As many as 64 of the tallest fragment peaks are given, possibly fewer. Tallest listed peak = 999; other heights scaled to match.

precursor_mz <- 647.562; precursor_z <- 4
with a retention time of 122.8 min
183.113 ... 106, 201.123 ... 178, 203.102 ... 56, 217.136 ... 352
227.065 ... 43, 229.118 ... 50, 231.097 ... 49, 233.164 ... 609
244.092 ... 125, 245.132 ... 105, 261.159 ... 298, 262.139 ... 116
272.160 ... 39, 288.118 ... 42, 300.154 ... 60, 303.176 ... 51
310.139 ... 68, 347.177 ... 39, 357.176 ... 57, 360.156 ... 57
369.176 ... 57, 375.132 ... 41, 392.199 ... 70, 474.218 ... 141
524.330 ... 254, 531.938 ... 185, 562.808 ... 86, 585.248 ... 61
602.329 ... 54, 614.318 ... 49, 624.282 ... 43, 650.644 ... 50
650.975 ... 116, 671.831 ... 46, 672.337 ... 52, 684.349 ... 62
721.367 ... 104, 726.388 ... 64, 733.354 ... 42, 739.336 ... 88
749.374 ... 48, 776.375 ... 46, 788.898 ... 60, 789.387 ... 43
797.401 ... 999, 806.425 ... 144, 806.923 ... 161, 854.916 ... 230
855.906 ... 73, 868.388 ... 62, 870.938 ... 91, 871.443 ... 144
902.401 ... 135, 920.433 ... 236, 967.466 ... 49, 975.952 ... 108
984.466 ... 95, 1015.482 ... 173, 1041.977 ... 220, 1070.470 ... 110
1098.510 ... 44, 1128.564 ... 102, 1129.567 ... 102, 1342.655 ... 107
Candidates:
  FIMLDQMDPEQDREISDHVLR - secure
Chemical formula: C110H175N31O37S2 | Monoisotopic mass: 2586.2207 Da | Intensity explained: 61% | Protein match: DNA replication licensing factor MCM3 (MCM3, P25205) | Position in protein: 483-503 | Taxon: Homo sapiens | Measured neutral mass: 2586.219 Da | Residues the ladder does not order: F1-I2, P9-E10, Q11-D12, R13-I15, S16-D17, H18-R21
Peak labels: 797.40 (y13++) | 233.16 (a2) | 217.14 (internal-IM-CO) | 261.16 (b2) | 524.33 (y4) | 920.43 (y15++) | 854.92 (y14++) | 1041.98 (y17++) | 531.94 (y13+++) | 201.12 (internal-IS) | 244.09 (internal-DQ) | 975.95 (y16-NH3++) | 183.11 (internal-IS-H2O) | 245.13 (internal-IM) | 984.47 (y16++) | 562.81 (y9++) | 392.20 (b3) | 726.39 (y6) | 684.35 (y11++) | 788.90 (y13-NH3++) | 357.18 (internal-LDQ) | 360.16 (internal-MLD) | 229.12 (internal-LD) | 1098.51 (y18++) | 375.13 (internal-DQM)

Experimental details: The sample was prepared from Homo sapiens. Recorded for this sample: strain: K562; treatment: none (nuclear proteome); extract: nuclear extract, FASP digest; method: label-free, SAX fractionation; fraction: SAX pH 3. Fragmentation was done with HCD.